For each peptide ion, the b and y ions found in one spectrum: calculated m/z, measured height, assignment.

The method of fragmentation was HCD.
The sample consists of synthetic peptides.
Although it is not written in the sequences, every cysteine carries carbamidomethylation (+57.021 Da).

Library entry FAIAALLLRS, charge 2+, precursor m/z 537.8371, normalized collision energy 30
743.48/100 y7
219.11/63 b2
672.44/63 y6
856.56/46 y8
601.40/36 y5
488.32/27 y4
332.20/24 b3
375.24/18 y3
927.60/11 y9
403.23/9 b4
262.15/8 y2
474.27/8 b5
587.36/4 b6
428.78/3 y8²⁺
106.05/1 y1
700.44/1 b7

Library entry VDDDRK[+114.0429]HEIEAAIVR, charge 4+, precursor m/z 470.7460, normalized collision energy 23
594.30/100 y14³⁺
747.35/67 b12²⁺
711.83/66 b11²⁺
387.27/59 y3
274.19/47 y2
676.32/29 b10²⁺
458.31/26 y4
474.89/21 b11³⁺
555.96/19 y13³⁺
529.35/18 y5
451.21/16 b10³⁺
498.57/12 b12³⁺
194.14/11 y3²⁺
611.79/8 b9²⁺
658.39/7 y6
229.66/6 y4²⁺
175.12/5 y1
555.25/5 b8²⁺
215.10/4 b2
408.20/4 b9³⁺
517.62/4 y12³⁺
265.18/3 y5²⁺
803.89/3 b13²⁺
490.73/2 b7²⁺
370.50/1 b8³⁺
771.47/1 y7

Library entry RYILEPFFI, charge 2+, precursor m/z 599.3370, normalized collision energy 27
919.50/100 b7
675.38/60 b5
279.17/38 y2
1066.57/22 b8
386.72/11 b6²⁺
523.29/11 y4
132.10/9 y1
546.34/7 b4
338.19/4 b5²⁺
772.44/3 b6
433.26/2 b3
460.26/2 b7²⁺
533.79/1 b8²⁺

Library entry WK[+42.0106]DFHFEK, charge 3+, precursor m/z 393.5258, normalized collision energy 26
496.75/100 y7²⁺
354.18/36 y5²⁺
423.22/36 y3
147.11/24 y1
560.28/18 y4
707.35/17 y5
411.69/16 y6²⁺
822.38/16 y6
280.64/15 y4²⁺
276.16/9 y2
472.22/8 b3
357.19/6 b2
516.73/4 b7²⁺
378.68/3 b5²⁺
756.35/3 b5
212.12/1 y3²⁺
619.29/1 b4

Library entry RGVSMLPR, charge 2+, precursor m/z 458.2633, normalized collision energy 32
644.35/100 b6
759.42/79 y7
175.12/74 y1
531.27/56 b5
603.33/30 y5
272.17/24 y2
741.41/19 b7
702.40/16 y6
400.23/9 b4
516.30/8 y4
385.26/6 y3
214.13/2 b2
313.20/2 b3
322.68/1 b6²⁺